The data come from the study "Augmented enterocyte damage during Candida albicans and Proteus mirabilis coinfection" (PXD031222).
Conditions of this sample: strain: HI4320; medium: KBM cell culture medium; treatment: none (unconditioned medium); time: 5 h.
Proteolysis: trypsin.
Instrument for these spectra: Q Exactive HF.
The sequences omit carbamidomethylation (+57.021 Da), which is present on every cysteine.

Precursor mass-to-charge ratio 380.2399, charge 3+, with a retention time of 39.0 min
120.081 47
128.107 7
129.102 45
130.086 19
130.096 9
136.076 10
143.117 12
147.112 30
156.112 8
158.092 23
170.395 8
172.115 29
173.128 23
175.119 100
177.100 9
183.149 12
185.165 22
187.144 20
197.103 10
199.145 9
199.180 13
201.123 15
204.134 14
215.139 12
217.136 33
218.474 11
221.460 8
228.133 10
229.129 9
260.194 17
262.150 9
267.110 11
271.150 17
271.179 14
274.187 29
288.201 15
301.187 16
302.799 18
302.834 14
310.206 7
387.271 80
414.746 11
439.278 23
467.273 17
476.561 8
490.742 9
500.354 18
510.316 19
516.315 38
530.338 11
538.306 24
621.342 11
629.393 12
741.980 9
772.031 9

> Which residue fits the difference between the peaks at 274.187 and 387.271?
Gap 113.084: leucine or isoleucine (L/I), residue mass 113.084.

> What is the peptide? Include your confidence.
GRGPVATILVR
Match probability: 99%

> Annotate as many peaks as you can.
y1-NH3 = 158.092, y1 = 175.119, b2-NH3 = 197.103, b3 = 271.150, y2 = 274.187, y3 = 387.271, a5 = 439.278, b5 = 467.273, y4 = 500.354, a6 = 510.316, b6 = 538.306, b7-H2O = 621.342

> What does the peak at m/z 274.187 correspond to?
That peak, m/z 274.187, is y2: the last 2 residues (VR), charge 1+.

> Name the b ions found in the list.
b3, b5 and b6.